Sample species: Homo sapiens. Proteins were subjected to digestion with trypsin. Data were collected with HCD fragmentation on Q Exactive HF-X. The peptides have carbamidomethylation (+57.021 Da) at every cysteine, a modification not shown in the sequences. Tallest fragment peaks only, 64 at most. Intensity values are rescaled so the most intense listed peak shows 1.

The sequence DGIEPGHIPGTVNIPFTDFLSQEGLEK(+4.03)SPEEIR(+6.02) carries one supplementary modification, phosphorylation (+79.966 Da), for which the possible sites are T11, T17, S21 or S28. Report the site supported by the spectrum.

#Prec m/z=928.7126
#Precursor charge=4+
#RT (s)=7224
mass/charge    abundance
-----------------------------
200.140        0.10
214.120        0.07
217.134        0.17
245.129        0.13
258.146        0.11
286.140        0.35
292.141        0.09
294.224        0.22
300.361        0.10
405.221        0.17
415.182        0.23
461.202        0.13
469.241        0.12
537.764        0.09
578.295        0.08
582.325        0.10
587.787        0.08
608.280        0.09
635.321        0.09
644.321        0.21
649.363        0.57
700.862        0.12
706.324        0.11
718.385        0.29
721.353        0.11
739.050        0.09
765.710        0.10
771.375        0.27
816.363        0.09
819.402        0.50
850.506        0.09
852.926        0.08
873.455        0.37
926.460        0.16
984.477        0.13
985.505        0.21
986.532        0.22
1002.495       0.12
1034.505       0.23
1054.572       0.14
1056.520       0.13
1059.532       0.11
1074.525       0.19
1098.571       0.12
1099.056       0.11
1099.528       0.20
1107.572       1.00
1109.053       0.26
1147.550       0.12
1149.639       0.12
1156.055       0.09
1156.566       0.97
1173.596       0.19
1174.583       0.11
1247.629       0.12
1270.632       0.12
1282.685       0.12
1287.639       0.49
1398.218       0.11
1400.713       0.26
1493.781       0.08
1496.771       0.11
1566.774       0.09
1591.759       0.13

The site is S28: DGIEPGHIPGTVNIPFTDFLSQEGLEK(+4.03)S(+79.97)PEEIR(+6.02). y6 at 816.363 and y10 at 1247.629 can be matched with the modification on S28, but not with it on S21. Putting the modification on S28 matches b17++ at 873.455, y15++ at 926.460 and y13 at 1591.759; putting it on T17 does not. b17++ at 873.455, y19++ at 1156.566 and b13 at 1287.639: consistent with S28, not with T11.

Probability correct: 99%
Assignments: 214.120 (internal VN), 217.134 (internal PF-CO), 245.129 (internal PF), 258.146 (a3), 286.140 (b3), 292.141 (internal PGH), 294.224 (y2), 415.182 (b4), 461.202 (internal PFTD), 469.241 (internal PGTVN), 537.764 (b11++), 578.295 (b12-H2O++), 582.325 (internal PGTVNI), 635.321 (b13-H2O++), 644.321 (b13++), 649.363 (y5), 700.862 (b14++), 706.324 (b7), 718.385 (y6-H3PO4), 721.353 (internal PFTDFL), 771.375 (y19+++), 816.363 (y6), 819.402 (b8), 850.506 (y7-H3PO4), 852.926 (y14++), 873.455 (b17++), 926.460 (y15++), 985.505 (y17-H3PO4++), 1034.505 (y17++), 1056.520 (b11-H2O), 1074.525 (b11), 1099.528 (y18-NH3++), 1107.572 (y19-H3PO4++), 1147.550 (y19-H2O++), 1149.639 (y10-H3PO4), 1156.566 (y19++), 1173.596 (b12), 1247.629 (y10), 1287.639 (b13), 1398.218 (y25-H3PO4++), 1400.713 (b14), 1493.781 (y13-H3PO4), 1591.759 (y13)